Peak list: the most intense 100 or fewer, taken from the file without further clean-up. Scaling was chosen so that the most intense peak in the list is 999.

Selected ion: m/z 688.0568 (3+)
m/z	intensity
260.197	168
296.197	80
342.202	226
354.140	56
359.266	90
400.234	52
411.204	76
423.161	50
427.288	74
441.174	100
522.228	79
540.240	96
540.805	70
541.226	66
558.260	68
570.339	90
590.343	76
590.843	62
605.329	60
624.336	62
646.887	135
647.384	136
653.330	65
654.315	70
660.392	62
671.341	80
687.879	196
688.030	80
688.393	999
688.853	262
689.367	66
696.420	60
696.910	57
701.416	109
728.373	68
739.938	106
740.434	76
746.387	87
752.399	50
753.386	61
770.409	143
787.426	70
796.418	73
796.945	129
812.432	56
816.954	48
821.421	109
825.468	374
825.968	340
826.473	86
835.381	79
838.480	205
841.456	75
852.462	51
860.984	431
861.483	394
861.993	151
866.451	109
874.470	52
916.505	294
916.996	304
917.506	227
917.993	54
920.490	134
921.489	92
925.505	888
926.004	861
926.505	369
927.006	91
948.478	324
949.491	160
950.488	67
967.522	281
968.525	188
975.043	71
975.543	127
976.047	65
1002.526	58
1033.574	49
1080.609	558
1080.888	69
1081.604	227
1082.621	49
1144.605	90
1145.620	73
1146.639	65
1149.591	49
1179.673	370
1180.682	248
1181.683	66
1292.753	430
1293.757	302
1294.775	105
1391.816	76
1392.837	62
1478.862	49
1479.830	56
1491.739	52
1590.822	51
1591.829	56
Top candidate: LVEAGNSVLVIEHNLDVIK
Reliability: confident, 99%
Modified residues: none | Calculated monoisotopic mass: 2061.1470 Da | Bond coverage: 15 of 18 | Neutral mass: 2061.149 Da | Stretches of unproven order: N14-D16, I18-K19
Ions assigned:
| m/z | ion |
|---|---|
| 260.20 | y(2) |
| 342.20 | b(3) |
| 359.27 | y(3) |
| 540.81 | y(9)²⁺ |
| 590.34 | y(10)²⁺ |
| 590.84 | y(10)²⁺ 13C |
| 646.89 | y(11)²⁺ |
| 647.38 | y(11)²⁺ 13C |
| 653.33 | b(7)-H2O |
| 654.32 | b(7)-NH3 |
| 671.34 | b(7) |
| 696.42 | y(12)²⁺ |
| 701.42 | y(6) |
| 739.94 | y(13)²⁺ |
| 740.43 | y(13)²⁺ 13C |
| 752.40 | b(8)-H2O |
| 753.39 | b(8)-NH3 |
| 770.41 | b(8) |
| 796.95 | y(14)²⁺ |
| 816.95 | y(15)-NH3²⁺ |
| 825.47 | y(15)²⁺ |
| 825.97 | y(15)²⁺ 13C |
| 826.47 | y(15)²⁺ 13C2 |
| 838.48 | y(7) |
| 852.46 | b(16)²⁺ |
| 860.98 | y(16)²⁺ |
| 861.48 | y(16)²⁺ 13C |
| 861.99 | y(16)²⁺ 13C2 |
| 866.45 | b(9)-NH3 |
| 916.51 | y(17)-H2O²⁺ |
| 925.51 | y(17)²⁺ |
| 926.00 | y(17)²⁺ 13C |
| 926.51 | y(17)²⁺ 13C2 |
| 927.01 | y(17)²⁺ 13C3 |
| 967.52 | y(8) |
| 968.53 | y(8) 13C |
| 975.04 | y(18)²⁺ |
| 975.54 | y(18)²⁺ 13C |
| 976.05 | y(18)²⁺ 13C2 |
| 1080.61 | y(9) |
| 1081.60 | y(9) 13C |
| 1179.67 | y(10) |
| 1180.68 | y(10) 13C |
| 1181.68 | y(10) 13C2 |
| 1292.75 | y(11) |
| 1293.76 | y(11) 13C |
| 1391.82 | y(12) |
| 1478.86 | y(13) |

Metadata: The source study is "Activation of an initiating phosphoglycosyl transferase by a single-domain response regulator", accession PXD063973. Sample: Myxococcus xanthus DK 1622. Experimental condition: strain: DK1622 background; material: cells. Digestion protease: trypsin. Fragmentation was carried out by HCD, with Orbitrap Exploris 480 as the instrument.